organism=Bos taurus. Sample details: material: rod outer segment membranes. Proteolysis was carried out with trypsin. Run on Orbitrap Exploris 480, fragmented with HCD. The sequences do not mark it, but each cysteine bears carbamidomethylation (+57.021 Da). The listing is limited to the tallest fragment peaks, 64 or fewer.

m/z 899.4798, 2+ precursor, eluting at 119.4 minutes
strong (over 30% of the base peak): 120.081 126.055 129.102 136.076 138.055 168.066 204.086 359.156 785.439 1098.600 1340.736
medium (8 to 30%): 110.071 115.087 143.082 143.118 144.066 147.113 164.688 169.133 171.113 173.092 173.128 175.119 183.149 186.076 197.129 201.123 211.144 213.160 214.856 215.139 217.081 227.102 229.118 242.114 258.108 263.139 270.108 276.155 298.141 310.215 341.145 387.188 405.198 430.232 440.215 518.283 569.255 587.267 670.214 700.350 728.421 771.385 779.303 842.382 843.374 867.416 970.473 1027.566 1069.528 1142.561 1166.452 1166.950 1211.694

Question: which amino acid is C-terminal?
Residue: lysine (K).

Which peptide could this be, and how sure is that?
  AADTVELAELGPLLEEK, 99%

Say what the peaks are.
m/z 147.113: y1
m/z 276.155: y2
m/z 405.198: y3
m/z 518.283: y4
m/z 728.421: y6
m/z 785.439: y7
m/z 1027.566: y9
m/z 1098.600: y10
m/z 1211.694: y11
m/z 1340.736: y12
m/z 143.082: b2
m/z 258.108: b3
m/z 359.156: b4
m/z 587.267: b6
m/z 700.350: b7
m/z 771.385: b8
m/z 129.102: y1-H2O
m/z 387.188: y3-H2O
m/z 341.145: b4-H2O
m/z 440.215: b5-H2O
m/z 569.255: b6-H2O
m/z 115.087: a2

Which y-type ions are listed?
y1, y2, y3, y4, y6, y7, y9, y10, y11 and y12.

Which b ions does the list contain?
b2, b3, b4, b6, b7 and b8.